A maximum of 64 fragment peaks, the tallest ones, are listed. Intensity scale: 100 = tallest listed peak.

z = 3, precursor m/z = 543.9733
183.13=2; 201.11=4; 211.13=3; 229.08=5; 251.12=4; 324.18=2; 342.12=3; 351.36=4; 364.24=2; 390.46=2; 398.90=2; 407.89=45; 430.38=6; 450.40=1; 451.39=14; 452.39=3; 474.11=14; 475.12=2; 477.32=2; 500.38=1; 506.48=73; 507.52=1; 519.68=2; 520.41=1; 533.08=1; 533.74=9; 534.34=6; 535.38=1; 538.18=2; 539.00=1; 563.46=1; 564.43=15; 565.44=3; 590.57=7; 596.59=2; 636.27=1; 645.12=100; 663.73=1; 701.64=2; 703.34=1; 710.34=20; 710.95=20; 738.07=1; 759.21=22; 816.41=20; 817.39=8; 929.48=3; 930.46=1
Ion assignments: b2 211.13; b3-H2O 324.18; y4(2+) 407.89; y8(3+) 430.38; y1 451.39; y1 M+1 452.39; y9(3+) 474.11; y10(3+) 506.48; b9(2+) 533.74; y2 564.43; y2 M+1 565.44; b10(2+) 590.57; y8(2+) 645.12; y9(2+) 710.34; y10(2+) 759.21; b7 816.41; b7 M+1 817.39; b8 929.48; b8 M+1 930.46
ID: IPMPDFDLHLK(tmtpro)
Confidence: very high, 99%
Chemical formula: C70[13C]7H121N15[15N]2O19S
Share of listed intensity explained: 82%
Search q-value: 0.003
Source protein: Neuroblast differentiation-associated protein AHNAK (AHNAK, Q09666)
Protein's organism: Homo sapiens
Neutral mass: 1628.898 Da

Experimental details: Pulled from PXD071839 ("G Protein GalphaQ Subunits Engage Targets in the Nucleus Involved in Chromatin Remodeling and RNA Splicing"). This sample is of Homo sapiens origin. Sample conditions: strain: HEK293A; material: cells; extract: streptavidin pulldown of biotinylated proteins; multiplexed conditions: Galphaq(Q209L)-TurboID, Galphaq(wild type)-TurboID, TurboID-CaaX control. The enzyme used for digestion was trypsin. For these measurements the instrument was Orbitrap Fusion and fragmentation was done by CID. MS2 resolution: low (0.5 m/z tolerance).